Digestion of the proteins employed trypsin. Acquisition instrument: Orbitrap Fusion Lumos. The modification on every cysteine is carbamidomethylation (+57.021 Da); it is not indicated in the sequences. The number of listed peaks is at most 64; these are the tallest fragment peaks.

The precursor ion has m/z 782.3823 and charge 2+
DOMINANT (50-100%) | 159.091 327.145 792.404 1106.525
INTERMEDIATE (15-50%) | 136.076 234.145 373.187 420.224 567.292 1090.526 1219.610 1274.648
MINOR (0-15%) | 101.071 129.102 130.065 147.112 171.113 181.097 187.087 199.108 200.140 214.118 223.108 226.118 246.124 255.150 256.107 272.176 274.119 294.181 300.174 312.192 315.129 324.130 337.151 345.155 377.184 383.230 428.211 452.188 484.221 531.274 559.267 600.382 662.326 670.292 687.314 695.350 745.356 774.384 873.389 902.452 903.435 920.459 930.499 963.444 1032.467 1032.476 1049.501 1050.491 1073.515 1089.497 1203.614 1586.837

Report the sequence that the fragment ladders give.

With a charge of 2+, the precursor at m/z 782.3823 amounts to 1562.750 Da as a neutral molecule.

The y ions, taken from the C-terminus, build up from water plus a proton (19.018):
y1 147.112: +128.094 = K
y2 234.145: +87.033 = S
y3 420.224: +186.079 = W
y4 567.292: +147.068 = F
y5 695.350: +128.058 = Q
y6 792.404: +97.054 = P
y7 920.459: +128.055 = Q
y8 1049.501: +129.042 = E
y9 1106.525: +57.024 = G
y10 1219.610: +113.085 = L/I
From the final y ion to the whole peptide (MH+): 344.15 = a gap, left open

Partial sequence: [344.15]LGEQPQFWSK. Any L could be I.

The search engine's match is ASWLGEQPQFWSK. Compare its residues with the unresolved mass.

344.15 Da is ASW, whose residues add up to 344.148.
Whole peptide: calculated 1562.752 Da, measured 1562.750.

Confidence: very high, 99%
What each peak is: imm. Q = 101.071, y1-H2O+ = 129.102, y1+ = 147.112, imm. W = 159.091, internal LG = 171.113, internal QP = 226.118, y2+ = 234.145, internal SW-CO = 246.124, internal SW-H2O = 256.107, internal SW = 274.119, internal GEQ = 315.129, b3-H2O+ = 327.145, b3+ = 345.155, internal PQF = 373.187, y3+ = 420.224, internal LGEQ = 428.211, internal PQFW = 559.267, y4+ = 567.292, y5+ = 695.350, y6+ = 792.404, y7-H2O+ = 902.452, y7-NH3+ = 903.435, y7+ = 920.459, y8-NH3+ = 1032.476, y8+ = 1049.501, y9-NH3+ = 1089.497, y9+ = 1106.525, y10+ = 1219.610